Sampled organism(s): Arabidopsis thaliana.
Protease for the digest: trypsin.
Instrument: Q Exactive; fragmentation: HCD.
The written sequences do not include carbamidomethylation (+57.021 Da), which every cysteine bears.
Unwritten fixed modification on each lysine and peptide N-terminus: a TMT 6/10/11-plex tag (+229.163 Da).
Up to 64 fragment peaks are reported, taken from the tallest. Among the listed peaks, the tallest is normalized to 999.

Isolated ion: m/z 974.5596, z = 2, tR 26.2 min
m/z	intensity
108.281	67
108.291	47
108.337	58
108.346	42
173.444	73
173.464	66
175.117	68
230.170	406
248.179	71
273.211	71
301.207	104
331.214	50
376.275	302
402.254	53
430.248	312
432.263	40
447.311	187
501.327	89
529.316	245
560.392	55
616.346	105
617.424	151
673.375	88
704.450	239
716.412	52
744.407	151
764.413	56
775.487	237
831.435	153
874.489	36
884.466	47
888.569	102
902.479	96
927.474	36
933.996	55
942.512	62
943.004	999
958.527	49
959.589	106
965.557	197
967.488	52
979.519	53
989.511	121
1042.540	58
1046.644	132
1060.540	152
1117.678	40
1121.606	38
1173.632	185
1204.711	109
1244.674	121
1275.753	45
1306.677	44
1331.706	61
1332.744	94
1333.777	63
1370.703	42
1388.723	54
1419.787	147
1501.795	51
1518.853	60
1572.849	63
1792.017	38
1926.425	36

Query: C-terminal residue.
Lysine (K)

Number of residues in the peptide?
It contains 17 residues.

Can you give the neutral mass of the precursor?
Taking the proton mass 1.00728 off the m/z and then multiplying by 2 gives 1947.105 Da.

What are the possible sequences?
1. AEVSGASASALASGLAK: 99%

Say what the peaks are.
whole tag (230.170), b2 (430.248), y1 (376.275), b3 (529.316), y5 (704.450), y6 (775.487), parent-H2O²⁺ (965.557), y2 (447.311), b11 (1173.632), b7 (831.435), b10 (1060.540), b6 (744.407), y4 (617.424), y14 (1419.787), y9 (1046.644), b9 (989.511), b12 (1244.674), y11 (1204.711), b4 (616.346), b1 (301.207), y7 (888.569), b8 (902.479), y13 (1332.744), a3 (501.327), b5 (673.375), a1 (273.211), b16 (1572.849), b13 (1331.706), y15 (1518.853), b10-H2O (1042.540), y3 (560.392), b14 (1388.723), a2 (402.254), a6 (716.412), b15 (1501.795), b8-H2O (884.466), y12 (1275.753), b14-H2O (1370.703), y10 (1117.678)